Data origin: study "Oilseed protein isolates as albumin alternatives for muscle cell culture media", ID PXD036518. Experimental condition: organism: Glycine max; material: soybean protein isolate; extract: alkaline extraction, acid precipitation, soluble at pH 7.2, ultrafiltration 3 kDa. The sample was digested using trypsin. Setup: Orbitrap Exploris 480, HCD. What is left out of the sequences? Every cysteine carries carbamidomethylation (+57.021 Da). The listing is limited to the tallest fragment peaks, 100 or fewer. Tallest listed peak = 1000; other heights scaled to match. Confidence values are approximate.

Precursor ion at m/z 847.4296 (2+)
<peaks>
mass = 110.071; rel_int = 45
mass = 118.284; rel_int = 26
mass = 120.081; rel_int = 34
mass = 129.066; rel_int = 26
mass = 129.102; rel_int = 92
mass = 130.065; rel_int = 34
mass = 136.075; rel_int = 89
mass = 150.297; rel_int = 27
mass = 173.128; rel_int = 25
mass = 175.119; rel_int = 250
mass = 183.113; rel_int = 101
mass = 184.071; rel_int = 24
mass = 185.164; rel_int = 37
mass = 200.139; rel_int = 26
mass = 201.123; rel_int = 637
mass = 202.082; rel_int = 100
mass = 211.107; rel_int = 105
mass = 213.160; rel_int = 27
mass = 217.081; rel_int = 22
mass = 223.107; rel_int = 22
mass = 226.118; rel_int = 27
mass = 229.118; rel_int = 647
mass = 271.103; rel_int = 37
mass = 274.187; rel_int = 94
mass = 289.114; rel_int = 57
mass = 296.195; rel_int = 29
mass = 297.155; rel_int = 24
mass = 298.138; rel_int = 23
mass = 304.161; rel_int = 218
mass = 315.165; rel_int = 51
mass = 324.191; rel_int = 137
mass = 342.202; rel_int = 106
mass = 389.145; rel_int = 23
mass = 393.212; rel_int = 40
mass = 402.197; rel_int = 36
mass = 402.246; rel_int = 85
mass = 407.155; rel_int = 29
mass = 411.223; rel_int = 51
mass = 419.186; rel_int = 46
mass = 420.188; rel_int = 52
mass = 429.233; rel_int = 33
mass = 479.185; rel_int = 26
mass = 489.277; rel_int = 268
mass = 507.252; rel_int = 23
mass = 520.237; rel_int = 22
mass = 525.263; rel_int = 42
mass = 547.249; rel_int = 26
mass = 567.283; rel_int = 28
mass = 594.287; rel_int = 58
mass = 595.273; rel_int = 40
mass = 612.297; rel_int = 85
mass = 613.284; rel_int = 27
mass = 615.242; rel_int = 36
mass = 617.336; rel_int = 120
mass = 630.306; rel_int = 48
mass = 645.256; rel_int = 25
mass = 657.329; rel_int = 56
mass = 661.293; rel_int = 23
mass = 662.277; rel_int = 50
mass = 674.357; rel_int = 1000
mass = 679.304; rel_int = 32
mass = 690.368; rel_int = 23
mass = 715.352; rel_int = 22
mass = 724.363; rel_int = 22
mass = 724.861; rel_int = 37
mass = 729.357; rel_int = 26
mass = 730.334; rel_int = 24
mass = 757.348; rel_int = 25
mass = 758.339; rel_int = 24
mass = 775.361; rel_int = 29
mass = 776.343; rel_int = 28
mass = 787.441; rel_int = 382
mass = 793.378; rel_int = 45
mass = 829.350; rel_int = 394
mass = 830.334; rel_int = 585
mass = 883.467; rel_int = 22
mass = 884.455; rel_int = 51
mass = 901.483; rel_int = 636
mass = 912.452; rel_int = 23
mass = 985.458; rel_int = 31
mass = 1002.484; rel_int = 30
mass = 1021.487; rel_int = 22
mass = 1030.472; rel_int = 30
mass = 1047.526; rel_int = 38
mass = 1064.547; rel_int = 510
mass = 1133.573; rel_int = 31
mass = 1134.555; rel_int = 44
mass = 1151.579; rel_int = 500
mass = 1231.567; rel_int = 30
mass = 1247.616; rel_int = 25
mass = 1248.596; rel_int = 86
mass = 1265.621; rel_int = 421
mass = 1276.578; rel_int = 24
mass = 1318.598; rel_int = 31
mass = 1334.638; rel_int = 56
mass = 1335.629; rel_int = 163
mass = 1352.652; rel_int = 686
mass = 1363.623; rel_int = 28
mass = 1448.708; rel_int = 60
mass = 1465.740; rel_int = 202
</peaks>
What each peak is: [(175.119, "y1 +R"), (274.187, "y2 +V"), (402.246, "y3 +Q"), (489.277, "y4 +S"), (617.336, "y5 +Q"), (674.357, "y6 +G"), (787.441, "y7 +L"), (901.483, "y8 +N"), (1064.547, "y9 +Y"), (1151.579, "y10 +S"), (1265.621, "y11 +N"), (1352.652, "y12 +S"), (1465.740, "y13 +L"), (229.118, "b2 +EV"), (342.202, "b3 +L"), (429.233, "b4 +S"), (630.306, "b6 +NS"), (793.378, "b7 +Y"), (657.329, "y6-NH3"), (883.467, "y8-H2O"), (884.455, "y8-NH3"), (1047.526, "y9-NH3"), (1133.573, "y10-H2O"), (1134.555, "y10-NH3"), (567.283, "y10-H2O++"), (1247.616, "y11-H2O"), (1248.596, "y11-NH3"), (1334.638, "y12-H2O"), (1335.629, "y12-NH3"), (1448.708, "y13-NH3"), (724.363, "y13-H2O++"), (724.861, "y13-NH3++"), (211.107, "b2-H2O"), (324.191, "b3-H2O"), (411.223, "b4-H2O"), (525.263, "b5-H2O"), (612.297, "b6-H2O"), (613.284, "b6-NH3"), (775.361, "b7-H2O"), (776.343, "b7-NH3"), (1002.484, "b9-H2O"), (201.123, "a2"), (184.071, "int SN-H2O"), (185.164, "int VL-CO"), (202.082, "int SN"), (213.160, "int VL"), (271.103, "int SNS-H2O"), (289.114, "int SNS"), (297.155, "int LSN-H2O"), (315.165, "int LSN"), (402.197, "int LSNS"), (479.185, "int NSYN"), (136.075, "imm. Y")]
Possible identities:
1. EVLSNSYNLGQSQVR, probability 99%
Molecular formula: C71H116N22O26
Monoisotopic mass: 1692.8431 Da
Precursor error: +0.9 ppm
Matched intensity: 76%
Bond coverage: 13 of 14
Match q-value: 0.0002
Observed mass: 1692.845 Da
Cleavage: one end was not made by the enzyme